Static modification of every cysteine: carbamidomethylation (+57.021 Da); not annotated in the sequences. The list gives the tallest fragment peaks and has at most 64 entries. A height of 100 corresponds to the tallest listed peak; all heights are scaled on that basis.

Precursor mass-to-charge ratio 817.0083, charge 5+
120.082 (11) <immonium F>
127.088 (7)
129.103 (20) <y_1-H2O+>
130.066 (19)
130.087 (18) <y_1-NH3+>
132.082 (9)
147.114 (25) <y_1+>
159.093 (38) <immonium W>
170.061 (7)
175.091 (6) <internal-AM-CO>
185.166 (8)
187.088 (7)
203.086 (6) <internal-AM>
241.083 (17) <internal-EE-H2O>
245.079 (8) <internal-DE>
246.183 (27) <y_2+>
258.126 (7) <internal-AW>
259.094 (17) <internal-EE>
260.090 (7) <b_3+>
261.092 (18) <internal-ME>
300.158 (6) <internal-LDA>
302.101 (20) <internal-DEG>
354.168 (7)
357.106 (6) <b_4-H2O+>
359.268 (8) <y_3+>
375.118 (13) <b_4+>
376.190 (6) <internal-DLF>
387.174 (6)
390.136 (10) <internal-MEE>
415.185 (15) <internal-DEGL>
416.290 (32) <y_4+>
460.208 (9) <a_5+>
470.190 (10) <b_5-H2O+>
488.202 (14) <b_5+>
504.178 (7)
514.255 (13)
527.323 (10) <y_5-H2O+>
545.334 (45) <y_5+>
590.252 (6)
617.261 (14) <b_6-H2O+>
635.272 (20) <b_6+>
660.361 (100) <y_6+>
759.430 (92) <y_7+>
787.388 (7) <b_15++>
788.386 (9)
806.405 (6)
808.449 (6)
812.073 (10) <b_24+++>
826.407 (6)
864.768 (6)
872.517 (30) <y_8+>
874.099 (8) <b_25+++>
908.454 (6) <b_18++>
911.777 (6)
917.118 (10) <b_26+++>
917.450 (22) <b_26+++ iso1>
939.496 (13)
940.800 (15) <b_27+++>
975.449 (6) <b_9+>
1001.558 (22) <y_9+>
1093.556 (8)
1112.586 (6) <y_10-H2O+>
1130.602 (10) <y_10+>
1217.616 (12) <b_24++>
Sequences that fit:
- SGDDLFPKDDKGNAIGGKATFLDAWEAMEELVDEGLVK (confidence 0.99)
Calculated mass: 4079.9674 Da
Share of listed intensity explained: 84%
Bond coverage: 21 of 37
Protein match: Aldo-keto reductase family 1 member B10 (AKR1B10, O60218)
Position in protein: 118-155
Species: Homo sapiens
Residues whose order the peaks leave open: S1-D3, P7-D9, D10-I15, G16-K18, A19-A24

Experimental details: The sample derives from Homo sapiens. Proteins were subjected to digestion with trypsin. Fragmentation = HCD.